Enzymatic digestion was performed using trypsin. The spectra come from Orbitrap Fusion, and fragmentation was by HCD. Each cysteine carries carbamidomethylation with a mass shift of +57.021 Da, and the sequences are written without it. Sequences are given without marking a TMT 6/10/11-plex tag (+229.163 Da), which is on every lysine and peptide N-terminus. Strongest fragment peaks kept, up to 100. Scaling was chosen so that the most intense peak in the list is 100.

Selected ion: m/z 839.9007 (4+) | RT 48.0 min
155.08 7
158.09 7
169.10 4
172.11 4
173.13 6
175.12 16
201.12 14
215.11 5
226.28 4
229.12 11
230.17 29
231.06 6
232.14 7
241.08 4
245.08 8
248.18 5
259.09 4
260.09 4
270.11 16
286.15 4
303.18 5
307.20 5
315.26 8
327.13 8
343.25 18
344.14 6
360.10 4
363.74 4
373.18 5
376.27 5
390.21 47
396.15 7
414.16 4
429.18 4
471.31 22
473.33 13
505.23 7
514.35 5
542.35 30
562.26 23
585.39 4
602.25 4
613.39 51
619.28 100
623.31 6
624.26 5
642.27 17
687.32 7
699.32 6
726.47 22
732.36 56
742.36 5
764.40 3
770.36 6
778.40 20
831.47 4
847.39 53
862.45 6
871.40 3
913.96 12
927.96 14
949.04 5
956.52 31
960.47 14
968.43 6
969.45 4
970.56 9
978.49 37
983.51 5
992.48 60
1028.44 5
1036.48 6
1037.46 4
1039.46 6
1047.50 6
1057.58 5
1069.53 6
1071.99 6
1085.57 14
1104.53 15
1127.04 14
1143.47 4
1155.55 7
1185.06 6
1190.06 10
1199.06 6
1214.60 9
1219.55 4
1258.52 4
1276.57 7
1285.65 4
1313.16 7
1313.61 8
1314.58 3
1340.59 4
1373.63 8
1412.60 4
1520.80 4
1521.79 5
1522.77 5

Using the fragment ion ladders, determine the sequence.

Neutral precursor mass: 3355.574 Da, from m/z 839.9007 at charge 4+.

For the y series, read from the C-terminus and start from water plus a proton (19.018):
y1 175.12: +156.10 = R
y2 232.14: +57.02 = G
y3 303.18: +71.04 = A
y4 390.21: +87.03 = S
y5 505.23: +115.02 = D
y6 562.26: +57.03 = G
y7 619.28: +57.02 = G
y8 732.36: +113.08 = L/I
y9 847.39: +115.03 = D
y10 960.47: +113.08 = L/I
y11 1047.50: +87.03 = S
y12 1104.53: +57.03 = G
y13 1219.55: +115.02 = a gap consistent with D
y14 1276.57: +57.02 = G
y15 1373.63: +97.06 = P
End of the y ladder to MH+: 1982.95 = residues not identified by this step

b ions, from the N-terminus, starting at a proton (1.007):
b1 343.25: +342.24 = L/I with the terminal +229.16
b2 471.31: +128.06 = Q
b3 542.35: +71.04 = A
b4 613.39: +71.04 = A
b5 726.47: +113.08 = L/I
b7 956.52: +230.05 = a gap consistent with D + D
b8 1085.57: +129.05 = E
b9 1214.60: +129.03 = E
b10 1285.65: +71.05 = A

Between the cleavages of b 1285.65 and y 1373.63, by the precursor mass: 698.31 = residues not identified by this step

From these steps alone: LQAAL(230.05 Da)EEA(698.31 Da)PG(115.02 Da)GSLDLGGDSAGR. L is written for L/I.

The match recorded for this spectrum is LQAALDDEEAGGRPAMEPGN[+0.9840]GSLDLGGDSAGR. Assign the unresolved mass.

DD weighs 230.054, for the gap of 230.05.
GGRPAME weighs 698.317, for the gap of 698.31.
N[+0.9840] weighs 115.027, for the gap of 115.02.
Peptide mass: 3355.579 Da (calculated).

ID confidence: 99%
Interpreted peaks:
y7 619.28
b17^2 992.48
y8 732.36
y9 847.39
b4 613.39
y4 390.21
b7 956.52
b3 542.35
cleaved tag 230.17
y6 562.26
b2 471.31
b5 726.47
b13^2 778.40
b1 343.25
y1 175.12
internal PGN[+0.9840] 270.11
y12 1104.53
b20^2 1127.04
b16^2 927.96
y10 960.47
internal SL 201.12
b8 1085.57
internal LD 229.12
b22-H2O^2 1190.06
b9 1214.60
internal DE 245.08
y15 1373.63
internal PGN[+0.9840]G 327.13
a1 315.26
y5 505.23
y1-NH3 158.09
y15^2 687.32
internal PG 155.08
y14 1276.57
b21^2 1155.55
y2 232.14
y11 1047.50
internal LDD 344.14
y22^2 1036.48
internal SL-CO 173.13
b22^2 1199.06
b15^2 862.45
b19^2 1069.53
y23^2 1071.99
internal DD 231.06
a3 514.35
y3 303.18
y2-NH3 215.11
y13 1219.55
y7-NH3 602.25
internal PA 169.10
internal N[+0.9840]GS 260.09
internal PAME 429.18
b10 1285.65
internal DDE 360.10
internal PGN[+0.9840]GS 414.16
internal EE-H2O 241.08
y3-NH3 286.15
internal EE 259.09
a4 585.39